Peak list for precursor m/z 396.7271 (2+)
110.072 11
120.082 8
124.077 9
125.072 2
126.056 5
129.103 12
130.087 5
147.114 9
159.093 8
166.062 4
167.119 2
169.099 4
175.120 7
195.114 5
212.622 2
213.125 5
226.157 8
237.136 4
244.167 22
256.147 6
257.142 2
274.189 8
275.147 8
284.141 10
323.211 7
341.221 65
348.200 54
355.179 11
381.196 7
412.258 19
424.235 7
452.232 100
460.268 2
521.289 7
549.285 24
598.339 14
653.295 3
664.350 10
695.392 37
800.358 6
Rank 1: PPWAPPK (99%)
PTMs: none | Formula: C40H57N9O8 | Matched intensity: 82% | Protein's organism: Homo sapiens | Observed mass: 791.440 Da | Order not shown by the fragments: none
Fragment assignments: y1 147.114, y2 244.167, y3 341.221, y4 412.258, y5 598.339, y6 695.392, y6²⁺ 348.200, b2 195.114, b3 381.196, b4 452.232, b5 549.285, y1-H2O 129.103, y1-NH3 130.087, y2-H2O 226.157, y3-H2O 323.211, a2 167.119, a4 424.235, a5 521.289, internal AP 169.099, internal PW-CO 256.147, internal PW 284.141, internal PWA 355.179, imm(W) 159.093

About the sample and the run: The sample derives from Homo sapiens. Which fragmentation method? HCD.